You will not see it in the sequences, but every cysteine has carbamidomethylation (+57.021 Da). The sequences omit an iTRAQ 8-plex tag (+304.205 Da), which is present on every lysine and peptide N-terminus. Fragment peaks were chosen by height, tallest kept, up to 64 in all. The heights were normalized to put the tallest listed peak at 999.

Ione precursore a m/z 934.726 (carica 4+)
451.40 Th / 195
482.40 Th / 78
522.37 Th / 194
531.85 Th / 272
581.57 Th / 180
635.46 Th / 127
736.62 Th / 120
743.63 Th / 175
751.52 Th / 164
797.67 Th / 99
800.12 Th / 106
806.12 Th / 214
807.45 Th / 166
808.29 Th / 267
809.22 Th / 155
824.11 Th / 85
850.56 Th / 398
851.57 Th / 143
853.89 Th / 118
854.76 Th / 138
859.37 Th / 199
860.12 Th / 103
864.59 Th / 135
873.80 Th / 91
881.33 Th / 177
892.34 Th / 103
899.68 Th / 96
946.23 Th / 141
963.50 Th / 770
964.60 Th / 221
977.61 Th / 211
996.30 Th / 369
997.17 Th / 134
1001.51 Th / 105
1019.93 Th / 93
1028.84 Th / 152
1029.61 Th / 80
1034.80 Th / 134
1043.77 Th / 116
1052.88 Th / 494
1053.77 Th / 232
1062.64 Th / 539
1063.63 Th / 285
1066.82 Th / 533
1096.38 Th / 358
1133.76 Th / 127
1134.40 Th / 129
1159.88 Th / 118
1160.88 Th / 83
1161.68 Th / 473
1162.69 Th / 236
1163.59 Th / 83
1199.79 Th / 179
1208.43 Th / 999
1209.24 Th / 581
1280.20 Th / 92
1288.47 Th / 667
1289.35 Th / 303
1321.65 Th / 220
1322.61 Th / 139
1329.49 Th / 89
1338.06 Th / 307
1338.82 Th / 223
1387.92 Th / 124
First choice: SEDDVLVVCPTILTEDGM[+15.9949]QAQHLGATLALYR
Certainty: 0.99
Modifications: oxidation on M18
Molecular formula: C154[13C]7H263N42[15N]O54S2
Monoisotopic mass: 3734.8802 Da
Explained intensity: 55%
Backbone bonds with an ion: 15 of 30
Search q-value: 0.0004
Neutral mass: 3734.875 Da
Order not fixed by the main ion series: S1-V5, T11-I12, L13-E15, D16-H22, L29-R31
Assignments: y3 = 451.40, b6++ = 482.40, y4 = 522.37, y5 = 635.46, y6 = 736.62, y22+++ = 806.12, y7 = 807.45, b5 = 850.56, b5 13C = 851.57, y8 = 864.59, y16++ = 881.33, b6 = 963.50, b6 13C = 964.60, y9 = 977.61, y18++ or y27+++ = 996.30, y19++ = 1052.88, b7 = 1062.64, b7 13C = 1063.63, y21++ = 1159.88, b8 = 1161.68, b8 13C = 1162.69, y22++ = 1208.43, y23++ = 1288.47, b9 = 1321.65, b9 13C = 1322.61, y24++ = 1338.06

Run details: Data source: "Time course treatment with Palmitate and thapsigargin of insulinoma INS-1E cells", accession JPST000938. Organism: Rattus rattus. The sample: material: INS-1E insulinoma cells; strain: INS-1E. Proteins were digested with trypsin. For these measurements the instrument was LTQ Orbitrap Velos and fragmentation was done by CID. Fragment masses are of low resolution, good to about 0.5 m/z.